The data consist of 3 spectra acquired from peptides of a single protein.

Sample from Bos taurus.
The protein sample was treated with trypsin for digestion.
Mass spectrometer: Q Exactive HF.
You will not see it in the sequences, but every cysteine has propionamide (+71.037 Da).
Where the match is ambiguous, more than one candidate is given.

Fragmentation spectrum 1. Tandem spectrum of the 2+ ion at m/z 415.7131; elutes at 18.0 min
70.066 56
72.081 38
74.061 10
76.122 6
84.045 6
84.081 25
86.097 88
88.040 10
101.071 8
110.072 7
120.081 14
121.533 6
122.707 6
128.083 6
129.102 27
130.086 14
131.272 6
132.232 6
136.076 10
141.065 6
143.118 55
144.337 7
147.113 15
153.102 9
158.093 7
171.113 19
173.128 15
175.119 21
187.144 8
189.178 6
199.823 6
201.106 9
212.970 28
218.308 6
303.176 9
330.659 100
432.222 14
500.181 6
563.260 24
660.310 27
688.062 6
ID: AVPMEQR (0.98)
Peaks accounted for: 70.066 = imm(P); 72.081 = imm(V); 84.045 = imm(E-H2O); 101.071 = imm(Q); 143.118 = a(2); 153.102 = b(2)-H2O; 158.093 = y(1)-NH3; 171.113 = b(2); 175.119 = y(1); 303.176 = y(2); 330.659 = y(5)^2+; 432.222 = y(3); 563.260 = y(4); 660.310 = y(5)

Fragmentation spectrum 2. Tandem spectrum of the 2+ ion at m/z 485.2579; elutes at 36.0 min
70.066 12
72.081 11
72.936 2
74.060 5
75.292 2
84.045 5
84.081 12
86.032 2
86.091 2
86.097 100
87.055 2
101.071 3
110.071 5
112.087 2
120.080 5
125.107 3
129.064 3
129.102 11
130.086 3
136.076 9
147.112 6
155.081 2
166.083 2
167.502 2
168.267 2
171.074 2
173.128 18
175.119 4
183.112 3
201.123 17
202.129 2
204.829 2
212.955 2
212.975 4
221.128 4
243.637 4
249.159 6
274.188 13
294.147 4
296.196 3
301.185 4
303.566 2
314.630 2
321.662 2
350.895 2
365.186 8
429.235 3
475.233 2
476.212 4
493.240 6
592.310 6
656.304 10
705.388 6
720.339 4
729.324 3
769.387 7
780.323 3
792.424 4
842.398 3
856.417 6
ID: LSLYQAM(+15.99)K (0.99)
Peaks accounted for: 84.045 = imm(Q-NH3); 84.081 = imm(K-NH3); 86.097 = imm(L/I); 101.071 = imm(Q); 129.102 = y(1)-H2O; 130.086 = y(1)-NH3; 136.076 = imm(Y); 147.112 = y(1); 173.128 = a(2); 183.112 = b(2)-H2O; 201.123 = b(2); 294.147 = y(2); 296.196 = b(3)-H2O; 301.185 = y(3)-CH4SO; 365.186 = y(3); 475.233 = y(4)-H2O; 476.212 = y(4)-NH3; 493.240 = y(4); 592.310 = y(5)-CH4SO; 656.304 = y(5); 705.388 = y(6)-CH4SO; 769.387 = y(6); 792.424 = y(7)-CH4SO; 856.417 = y(7)

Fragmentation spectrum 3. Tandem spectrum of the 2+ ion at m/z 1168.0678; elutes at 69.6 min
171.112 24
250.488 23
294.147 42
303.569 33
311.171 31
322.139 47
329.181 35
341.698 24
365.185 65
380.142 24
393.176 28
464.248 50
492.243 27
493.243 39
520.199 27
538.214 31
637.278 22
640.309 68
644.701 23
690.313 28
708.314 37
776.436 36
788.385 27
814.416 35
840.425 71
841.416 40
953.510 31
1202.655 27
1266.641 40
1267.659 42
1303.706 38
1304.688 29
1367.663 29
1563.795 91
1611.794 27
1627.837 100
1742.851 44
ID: AVTGYTDPYTGQQISLFQAM(+15.99)K (0.99)
Peaks accounted for: 171.112 = b(2); 294.147 = y(2); 311.171 = b(4)-H2O; 322.139 = TGY internal; 329.181 = b(4); 365.185 = y(3); 380.142 = YTD internal; 464.248 = a(5); 492.243 = b(5); 493.243 = y(4); 640.309 = y(5); 690.313 = b(7)-H2O; 708.314 = b(7); 814.416 = y(14)^2+; 840.425 = y(7); 953.510 = y(8); 1202.655 = y(11)-CH4SO; 1266.641 = y(11); 1742.851 = y(15)

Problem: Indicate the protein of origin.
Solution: Epiplakin 1 (EPPK1, A0A3Q1LMV9).